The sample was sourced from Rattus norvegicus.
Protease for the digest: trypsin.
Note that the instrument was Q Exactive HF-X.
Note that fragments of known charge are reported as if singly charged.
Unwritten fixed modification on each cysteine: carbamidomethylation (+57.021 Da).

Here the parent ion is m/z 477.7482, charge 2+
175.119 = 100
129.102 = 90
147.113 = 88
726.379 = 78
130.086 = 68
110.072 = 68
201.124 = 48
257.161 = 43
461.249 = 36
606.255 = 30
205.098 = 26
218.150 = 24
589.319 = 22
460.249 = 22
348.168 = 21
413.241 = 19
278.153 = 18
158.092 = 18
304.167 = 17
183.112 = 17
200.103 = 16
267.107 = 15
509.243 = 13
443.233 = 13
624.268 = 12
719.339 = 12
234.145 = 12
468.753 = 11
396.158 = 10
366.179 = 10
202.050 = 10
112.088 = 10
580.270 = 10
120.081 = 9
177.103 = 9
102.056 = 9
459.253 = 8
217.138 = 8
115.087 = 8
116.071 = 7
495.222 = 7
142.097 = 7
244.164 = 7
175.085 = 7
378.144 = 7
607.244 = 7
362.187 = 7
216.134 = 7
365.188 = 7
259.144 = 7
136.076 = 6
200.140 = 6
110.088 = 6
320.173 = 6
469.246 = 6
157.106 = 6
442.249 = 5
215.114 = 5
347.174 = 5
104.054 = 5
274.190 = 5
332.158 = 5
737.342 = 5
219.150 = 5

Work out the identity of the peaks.
y1 at 147.113, y2 at 218.150, y5 at 589.319, y6 at 726.379, b3 at 366.179, b4 at 495.222, b5 at 624.268, b6 at 737.342, y1-H2O at 129.102, y1-NH3 at 130.086, y2-H2O at 200.140, b3-H2O at 348.168, b5-H2O at 606.255, b6-H2O at 719.339, a1 at 102.056, a2 at 201.124, int. HE at 267.107, immonium H at 110.072

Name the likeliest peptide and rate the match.
EVHEELAK
Confidence: very high

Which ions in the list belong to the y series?
y1, y2, y5 and y6.